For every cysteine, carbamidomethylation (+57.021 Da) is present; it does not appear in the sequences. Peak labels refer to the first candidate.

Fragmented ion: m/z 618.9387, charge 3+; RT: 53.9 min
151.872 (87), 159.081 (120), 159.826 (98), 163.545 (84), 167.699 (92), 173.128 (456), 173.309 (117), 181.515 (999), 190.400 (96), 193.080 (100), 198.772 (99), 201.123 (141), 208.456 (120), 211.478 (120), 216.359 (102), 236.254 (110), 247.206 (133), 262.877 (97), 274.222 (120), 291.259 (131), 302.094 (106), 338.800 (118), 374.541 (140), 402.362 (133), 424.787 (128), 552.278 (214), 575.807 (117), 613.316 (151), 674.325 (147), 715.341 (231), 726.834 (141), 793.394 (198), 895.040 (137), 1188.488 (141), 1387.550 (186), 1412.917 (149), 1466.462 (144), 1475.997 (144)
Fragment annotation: 552.278 [y5] | 715.341 [y6] | 201.123 [b2] | 173.128 [a2]
Best candidate: SLDFMAGM[Oxidation]AEAYGYQGK - 30%; or SLDFM[Oxidation]AGMAEAYGYQGK - 25%

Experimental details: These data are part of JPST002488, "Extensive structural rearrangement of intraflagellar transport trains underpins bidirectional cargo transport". This sample is of Chlamydomonas reinhardtii origin. The sample: strain: CC-4422 (dhc1b-3, mt+); genotype: dhc1b-3 temperature-sensitive dynein-2 heavy chain mutant; material: cilia; treatment: 34 °C for 10 hours, in situ DSSO cross-linking; medium: Tris-acetate-phosphate (TAP); extract: DSSO cross-linked peptides, size exclusion chromatography fraction; fraction: SEC C4. The digesting enzyme was trypsin. The instrument was Orbitrap Eclipse.